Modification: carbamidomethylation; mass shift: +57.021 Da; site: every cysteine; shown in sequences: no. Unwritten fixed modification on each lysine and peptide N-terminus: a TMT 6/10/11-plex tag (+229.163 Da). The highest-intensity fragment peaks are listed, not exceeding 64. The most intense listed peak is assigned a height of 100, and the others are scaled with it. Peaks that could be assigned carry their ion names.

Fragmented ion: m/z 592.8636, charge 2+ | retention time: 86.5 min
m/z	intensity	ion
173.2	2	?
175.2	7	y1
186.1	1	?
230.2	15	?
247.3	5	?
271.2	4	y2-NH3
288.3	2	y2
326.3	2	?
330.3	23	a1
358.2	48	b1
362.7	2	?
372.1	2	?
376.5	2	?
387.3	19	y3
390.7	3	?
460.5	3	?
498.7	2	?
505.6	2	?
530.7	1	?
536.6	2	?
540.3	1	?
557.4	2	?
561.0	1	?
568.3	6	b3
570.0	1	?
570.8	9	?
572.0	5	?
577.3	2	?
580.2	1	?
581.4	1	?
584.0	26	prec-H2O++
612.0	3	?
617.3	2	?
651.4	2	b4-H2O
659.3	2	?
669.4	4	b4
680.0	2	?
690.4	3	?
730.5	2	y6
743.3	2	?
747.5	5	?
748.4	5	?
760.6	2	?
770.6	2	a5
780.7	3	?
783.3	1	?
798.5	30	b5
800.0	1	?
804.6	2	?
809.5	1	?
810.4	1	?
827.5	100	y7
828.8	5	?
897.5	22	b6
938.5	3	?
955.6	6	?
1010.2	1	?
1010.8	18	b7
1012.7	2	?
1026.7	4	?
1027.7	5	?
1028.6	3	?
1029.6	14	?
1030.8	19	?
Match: QPLTEVLR
Confidence: confident
Other contenders: -
Mods: only the fixed ones | Molecular formula: C50[13C]4H94N13[15N]O15 | Mass error: -0.1 ppm | Matched intensity: 66% | Bond coverage: 7 of 7 | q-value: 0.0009 | Order taken from the database: none

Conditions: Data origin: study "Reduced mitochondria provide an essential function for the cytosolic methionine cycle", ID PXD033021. The biological material was derived from Paratrimastix pyriformis. Proteolytic enzyme: trypsin. Spectra were acquired by CID fragmentation; the instrument was Orbitrap Fusion. Low-resolution MS/MS; allow 0.5 m/z on fragment masses.